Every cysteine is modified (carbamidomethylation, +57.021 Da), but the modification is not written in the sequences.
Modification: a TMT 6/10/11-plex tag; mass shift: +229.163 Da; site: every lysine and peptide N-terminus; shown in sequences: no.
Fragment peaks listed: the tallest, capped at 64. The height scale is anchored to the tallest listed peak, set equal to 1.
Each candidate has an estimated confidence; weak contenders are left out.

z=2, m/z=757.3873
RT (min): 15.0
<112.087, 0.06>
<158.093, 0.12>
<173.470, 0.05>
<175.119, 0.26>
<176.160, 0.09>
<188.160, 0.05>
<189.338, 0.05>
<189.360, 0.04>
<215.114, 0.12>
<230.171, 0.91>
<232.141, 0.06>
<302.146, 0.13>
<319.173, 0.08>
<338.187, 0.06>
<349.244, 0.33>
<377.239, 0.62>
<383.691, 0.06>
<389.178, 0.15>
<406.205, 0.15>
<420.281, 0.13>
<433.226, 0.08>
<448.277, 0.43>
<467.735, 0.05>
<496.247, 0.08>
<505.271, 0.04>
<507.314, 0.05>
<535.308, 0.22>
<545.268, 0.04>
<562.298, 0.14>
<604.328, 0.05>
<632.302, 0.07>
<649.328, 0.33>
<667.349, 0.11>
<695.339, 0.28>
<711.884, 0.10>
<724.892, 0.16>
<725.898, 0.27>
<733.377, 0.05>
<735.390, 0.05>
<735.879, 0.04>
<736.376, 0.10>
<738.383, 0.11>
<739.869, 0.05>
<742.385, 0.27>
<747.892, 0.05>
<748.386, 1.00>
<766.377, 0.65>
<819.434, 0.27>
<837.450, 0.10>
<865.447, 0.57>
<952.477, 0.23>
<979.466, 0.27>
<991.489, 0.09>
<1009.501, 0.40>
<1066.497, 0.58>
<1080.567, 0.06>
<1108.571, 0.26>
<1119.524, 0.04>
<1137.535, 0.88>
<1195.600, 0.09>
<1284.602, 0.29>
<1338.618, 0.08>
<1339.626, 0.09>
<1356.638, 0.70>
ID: FASCAVSGVSSGR (confidence 99%)
Chemical formula: C60[13C]4H105N18[15N]O21S | Theoretical neutral mass: 1512.7558 Da | Mass error: +2.8 ppm | Share of listed intensity explained: 70% | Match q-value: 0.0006 | Protein: Uncharacterized protein (CHLRE_18g750047v5, A0A2K3CNK7) | Location: 1346-1358 | Organism: Chlamydomonas reinhardtii
Marked peaks:
m/z 112.087: R-NH3 immonium
m/z 158.093: y1-NH3
m/z 175.119: y1
m/z 215.114: y2-NH3
m/z 230.171: tag ion
m/z 232.141: y2
m/z 302.146: y3-NH3
m/z 319.173: y3
m/z 349.244: a1
m/z 377.239: b1
m/z 389.178: y4-NH3
m/z 406.205: y4
m/z 420.281: a2
m/z 448.277: b2
m/z 505.271: y5
m/z 507.314: a3
m/z 535.308: b3
m/z 545.268: y6-NH3
m/z 562.298: y6
m/z 632.302: y7-NH3
m/z 649.328: y7
m/z 667.349: a4
m/z 695.339: b4
m/z 738.383: a5
m/z 766.377: b5
m/z 819.434: y9
m/z 837.450: a6
m/z 865.447: b6
m/z 952.477: b7
m/z 979.466: y10
m/z 991.489: b8-H2O
m/z 1009.501: b8
m/z 1066.497: y11
m/z 1080.567: a9
m/z 1108.571: b9
m/z 1119.524: y12-H2O
m/z 1137.535: y12
m/z 1195.600: b10

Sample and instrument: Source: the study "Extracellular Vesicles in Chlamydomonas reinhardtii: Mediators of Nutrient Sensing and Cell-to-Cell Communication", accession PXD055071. Source organism: Chlamydomonas reinhardtii. The sample: material: extracellular vesicles from culture medium. enzyme=trypsin. Fragmentation was carried out by HCD, with Orbitrap Fusion as the instrument.